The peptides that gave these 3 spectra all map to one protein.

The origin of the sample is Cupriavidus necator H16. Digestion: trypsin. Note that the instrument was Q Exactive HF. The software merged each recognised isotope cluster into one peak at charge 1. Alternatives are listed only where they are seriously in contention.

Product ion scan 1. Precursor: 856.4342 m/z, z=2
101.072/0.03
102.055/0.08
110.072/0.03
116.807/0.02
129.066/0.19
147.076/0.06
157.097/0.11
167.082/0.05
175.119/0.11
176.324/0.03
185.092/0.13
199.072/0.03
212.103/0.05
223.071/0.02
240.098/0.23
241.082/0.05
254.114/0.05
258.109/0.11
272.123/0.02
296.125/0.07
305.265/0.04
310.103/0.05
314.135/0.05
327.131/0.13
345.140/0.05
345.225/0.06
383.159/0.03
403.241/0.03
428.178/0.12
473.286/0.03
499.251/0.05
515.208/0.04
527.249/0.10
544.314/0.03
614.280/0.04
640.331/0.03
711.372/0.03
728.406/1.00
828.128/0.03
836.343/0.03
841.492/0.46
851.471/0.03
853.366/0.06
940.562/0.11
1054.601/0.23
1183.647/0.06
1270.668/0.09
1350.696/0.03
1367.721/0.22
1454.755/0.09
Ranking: {"EQSPSENVLPSAQGIR": "high, 99%"}
Fragment matches:
| m/z | ion |
|---|---|
| 101.072 | immonium Q |
| 102.055 | a1+ |
| 157.097 | int. SP-CO |
| 167.082 | int. SP-H2O |
| 175.119 | y1+ |
| 185.092 | int. SP |
| 240.098 | b2-H2O+ |
| 241.082 | b2-NH3+ |
| 254.114 | int. SPS-H2O |
| 258.109 | b2+ |
| 272.123 | int. SPS |
| 296.125 | int. PSE-H2O |
| 314.135 | int. PSE |
| 327.131 | b3-H2O+ |
| 345.140 | b3+ |
| 345.225 | y3+ |
| 428.178 | int. PSEN |
| 473.286 | y4+ |
| 527.249 | int. PSENV |
| 544.314 | y5+ |
| 640.331 | int. PSENVL |
| 711.372 | y7-NH3+ |
| 728.406 | y7+ |
| 841.492 | y8+ |
| 853.366 | b8-H2O+ |
| 940.562 | y9+ |
| 1054.601 | y10+ |
| 1183.647 | y11+ |
| 1270.668 | y12+ |
| 1350.696 | y13-NH3+ |
| 1367.721 | y13+ |
| 1454.755 | y14+ |

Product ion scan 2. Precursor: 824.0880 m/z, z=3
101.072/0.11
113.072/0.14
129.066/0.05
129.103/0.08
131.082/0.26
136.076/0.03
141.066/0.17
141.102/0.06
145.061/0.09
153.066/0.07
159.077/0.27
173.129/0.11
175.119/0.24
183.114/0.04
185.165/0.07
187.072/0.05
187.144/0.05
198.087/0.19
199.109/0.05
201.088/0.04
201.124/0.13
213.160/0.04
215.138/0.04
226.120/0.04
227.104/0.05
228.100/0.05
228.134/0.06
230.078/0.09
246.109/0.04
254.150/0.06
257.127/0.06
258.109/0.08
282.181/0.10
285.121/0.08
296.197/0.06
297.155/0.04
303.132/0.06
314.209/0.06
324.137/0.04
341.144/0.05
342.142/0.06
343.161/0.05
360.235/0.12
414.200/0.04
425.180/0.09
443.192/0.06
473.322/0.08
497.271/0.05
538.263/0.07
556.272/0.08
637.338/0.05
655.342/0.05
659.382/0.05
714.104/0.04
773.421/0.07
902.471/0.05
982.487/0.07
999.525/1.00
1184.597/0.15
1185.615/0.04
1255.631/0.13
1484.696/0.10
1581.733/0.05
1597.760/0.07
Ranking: {"GTGSGTLVTVLNDAGQPENGEIGKR": "high, 99%"}
Fragment matches:
| m/z | ion |
|---|---|
| 101.072 | immonium Q |
| 129.066 | int. AG |
| 131.082 | a2+ |
| 141.066 | b2-H2O+ |
| 145.061 | int. GS |
| 159.077 | b2+ |
| 173.129 | int. VT-CO |
| 175.119 | y1+ |
| 183.114 | int. VT-H2O |
| 185.165 | int. LV-CO |
| 187.072 | int. DA |
| 187.144 | int. TL-CO |
| 198.087 | b3-H2O+ |
| 199.109 | int. PE-CO |
| 201.124 | int. VT |
| 213.160 | int. LV |
| 215.138 | int. TL |
| 226.120 | int. QP |
| 227.104 | int. PE |
| 228.100 | int. TGS-H2O |
| 228.134 | int. LN |
| 230.078 | int. ND |
| 246.109 | int. TGS |
| 257.127 | int. AGQ |
| 285.121 | b4-H2O+ |
| 296.197 | int. TLV-H2O |
| 303.132 | b4+ |
| 314.209 | int. TLV |
| 341.144 | int. PEN |
| 342.142 | b5-H2O+ |
| 343.161 | int. LND |
| 360.235 | y3+ |
| 414.200 | int. LNDA |
| 443.192 | b6-H2O+ |
| 473.322 | y4+ |
| 556.272 | b7-H2O+ |
| 655.342 | b8-H2O+ |
| 659.382 | y6+ |
| 773.421 | y7+ |
| 902.471 | y8+ |
| 982.487 | y9-NH3+ |
| 999.525 | y9+ |
| 1184.597 | y11+ |
| 1255.631 | y12+ |
| 1484.696 | y14+ |

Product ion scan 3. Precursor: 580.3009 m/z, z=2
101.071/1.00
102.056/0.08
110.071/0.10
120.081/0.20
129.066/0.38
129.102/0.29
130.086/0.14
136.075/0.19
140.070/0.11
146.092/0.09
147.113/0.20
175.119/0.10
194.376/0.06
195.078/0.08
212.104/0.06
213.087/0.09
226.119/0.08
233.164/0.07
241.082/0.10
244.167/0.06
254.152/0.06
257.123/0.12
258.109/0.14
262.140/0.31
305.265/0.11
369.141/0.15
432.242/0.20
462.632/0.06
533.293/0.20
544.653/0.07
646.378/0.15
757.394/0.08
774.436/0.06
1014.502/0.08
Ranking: {"GAQEQLTGIDK": "high, 99%"}
Fragment matches:
| m/z | ion |
|---|---|
| 101.071 | a2+ |
| 102.056 | immonium E |
| 129.066 | b2+ |
| 129.102 | y1-H2O+ |
| 130.086 | y1-NH3+ |
| 147.113 | y1+ |
| 257.123 | b3+ |
| 258.109 | int. QE |
| 262.140 | y2+ |
| 369.141 | b4-NH3+ |
| 432.242 | y4+ |
| 533.293 | y5+ |
| 646.378 | y6+ |
| 774.436 | y7+ |
| 1014.502 | y9-NH3+ |

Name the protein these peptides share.
Outer membrane protein assembly factor BamC (bamC, Q0KCC5).

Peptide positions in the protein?
EQSPSENVLPSAQGIR (93-108), GAQEQLTGIDK (210-220), GTGSGTLVTVLNDAGQPENGEIGKR (374-398).

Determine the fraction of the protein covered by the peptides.
Sequence coverage: 52/408 residues, 13%.